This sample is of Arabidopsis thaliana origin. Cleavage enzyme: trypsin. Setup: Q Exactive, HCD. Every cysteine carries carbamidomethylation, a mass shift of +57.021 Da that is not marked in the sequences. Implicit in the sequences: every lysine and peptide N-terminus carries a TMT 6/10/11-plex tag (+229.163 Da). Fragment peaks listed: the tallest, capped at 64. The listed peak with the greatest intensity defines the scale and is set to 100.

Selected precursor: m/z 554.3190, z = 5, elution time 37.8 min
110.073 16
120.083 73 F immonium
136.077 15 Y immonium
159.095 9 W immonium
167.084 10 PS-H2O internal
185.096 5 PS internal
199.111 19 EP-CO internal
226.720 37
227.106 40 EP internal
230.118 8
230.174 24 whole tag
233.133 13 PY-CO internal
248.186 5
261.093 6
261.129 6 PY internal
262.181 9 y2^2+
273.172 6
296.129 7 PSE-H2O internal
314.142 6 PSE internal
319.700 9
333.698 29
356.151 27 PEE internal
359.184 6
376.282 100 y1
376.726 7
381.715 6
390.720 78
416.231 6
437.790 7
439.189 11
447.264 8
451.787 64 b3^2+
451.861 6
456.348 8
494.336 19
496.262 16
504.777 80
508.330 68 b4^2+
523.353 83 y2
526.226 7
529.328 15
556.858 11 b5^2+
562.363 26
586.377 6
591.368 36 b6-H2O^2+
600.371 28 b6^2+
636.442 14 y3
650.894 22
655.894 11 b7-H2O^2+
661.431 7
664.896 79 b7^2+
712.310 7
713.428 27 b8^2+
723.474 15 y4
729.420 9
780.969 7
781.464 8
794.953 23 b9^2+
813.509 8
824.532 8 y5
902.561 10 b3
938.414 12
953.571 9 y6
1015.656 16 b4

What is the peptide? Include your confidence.
KWEIPSEPYPEETSLFK (confidence 99%)

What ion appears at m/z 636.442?
Identity of m/z 636.442: y3 - the last 3 residues (LFK), charge 1+.

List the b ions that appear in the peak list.
b3, b4, b5, b6, b7, b8 and b9.

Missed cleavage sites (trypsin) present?
n = 1; after K1.